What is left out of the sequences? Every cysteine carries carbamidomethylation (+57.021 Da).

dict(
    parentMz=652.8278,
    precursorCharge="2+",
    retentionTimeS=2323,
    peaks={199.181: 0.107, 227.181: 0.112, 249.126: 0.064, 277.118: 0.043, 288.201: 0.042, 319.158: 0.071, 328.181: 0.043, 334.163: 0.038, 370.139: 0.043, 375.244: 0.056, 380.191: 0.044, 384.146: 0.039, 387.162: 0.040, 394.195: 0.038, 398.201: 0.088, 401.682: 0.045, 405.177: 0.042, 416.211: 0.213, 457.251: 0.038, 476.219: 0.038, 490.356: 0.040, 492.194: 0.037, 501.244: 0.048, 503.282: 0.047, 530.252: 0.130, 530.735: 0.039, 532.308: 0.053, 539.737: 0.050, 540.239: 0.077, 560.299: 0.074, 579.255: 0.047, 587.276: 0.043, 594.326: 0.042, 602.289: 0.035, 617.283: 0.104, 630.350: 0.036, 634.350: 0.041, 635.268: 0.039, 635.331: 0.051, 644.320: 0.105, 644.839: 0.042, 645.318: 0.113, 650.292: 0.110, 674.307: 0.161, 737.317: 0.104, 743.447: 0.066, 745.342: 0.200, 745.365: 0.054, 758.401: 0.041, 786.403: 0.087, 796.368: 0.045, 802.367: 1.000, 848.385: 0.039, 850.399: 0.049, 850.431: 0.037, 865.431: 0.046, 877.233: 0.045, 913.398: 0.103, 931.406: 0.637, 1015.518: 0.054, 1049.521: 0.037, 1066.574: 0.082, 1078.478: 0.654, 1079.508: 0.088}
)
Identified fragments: 199.181 is a2+, 277.118 is internal FE, 319.158 is y3+, 384.146 is internal NPGD, 398.201 is y4-H2O+, 401.682 is y9++, 416.211 is y4+, 503.282 is b4+, 530.252 is y5+, 530.735 is y11-H2O++, 532.308 is a5+, 539.737 is y11++, 560.299 is b5+, 587.276 is y12-H2O++, 617.283 is y6+, 644.320 is precursor-NH3++, 674.307 is y7+, 745.342 is y8+, 802.367 is y9+, 913.398 is y10-H2O+, 931.406 is y10+, 1078.478 is y11+
Rank 1: LLFEGAGSNPGDK
Confidence: firm, 99%
Runners-up: n/a
Modified residues: none
Molecular formula: C57H89N15O20
Theoretical neutral mass: 1303.6408 Da
Intensity explained: 64%
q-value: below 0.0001
Protein's organism: Bos taurus
Residues the ladder does not order: G11-K13

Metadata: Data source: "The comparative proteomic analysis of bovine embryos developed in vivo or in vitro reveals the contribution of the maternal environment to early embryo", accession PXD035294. The sample material stems from Bos taurus. Recorded for this sample: material: pool of 4 embryos; time: 8-12 cell stage. Digestion: trypsin. What were the spectra measured on? timsTOF.